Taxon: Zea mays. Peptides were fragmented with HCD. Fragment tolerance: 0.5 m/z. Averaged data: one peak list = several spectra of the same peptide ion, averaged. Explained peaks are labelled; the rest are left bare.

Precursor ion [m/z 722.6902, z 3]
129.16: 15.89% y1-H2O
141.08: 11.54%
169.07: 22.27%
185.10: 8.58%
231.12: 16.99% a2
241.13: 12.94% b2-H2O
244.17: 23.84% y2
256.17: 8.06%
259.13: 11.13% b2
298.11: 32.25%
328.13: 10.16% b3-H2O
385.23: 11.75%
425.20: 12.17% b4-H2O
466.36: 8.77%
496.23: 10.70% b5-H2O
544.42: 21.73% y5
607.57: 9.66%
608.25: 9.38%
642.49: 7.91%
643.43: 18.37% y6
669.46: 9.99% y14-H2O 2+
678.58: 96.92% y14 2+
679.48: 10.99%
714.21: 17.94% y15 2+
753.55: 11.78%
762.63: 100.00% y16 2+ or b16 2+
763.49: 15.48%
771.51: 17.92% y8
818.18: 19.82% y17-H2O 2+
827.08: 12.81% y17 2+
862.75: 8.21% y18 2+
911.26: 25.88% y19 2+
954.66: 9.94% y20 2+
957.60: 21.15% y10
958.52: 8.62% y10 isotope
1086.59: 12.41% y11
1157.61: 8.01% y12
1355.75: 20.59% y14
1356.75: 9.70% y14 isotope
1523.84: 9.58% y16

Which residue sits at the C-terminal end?
K, lysine.

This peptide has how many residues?
Number of residues: 22.

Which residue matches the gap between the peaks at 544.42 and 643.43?
Taking the difference yields 99.01, in agreement with valine (V), residue mass 99.07.

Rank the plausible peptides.
EESPAEPAPTAEGEGAVATKPK
Certainty: 99%

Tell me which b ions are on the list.
b2.

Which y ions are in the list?
y2, y5, y6, y8, y10, y11, y12, y14, y15, y16, y17, y18, y19 and y20.

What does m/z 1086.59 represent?
mz=1086.59; ion=y11; description=the last 11 residues (EGEGAVATKPK), charge 1+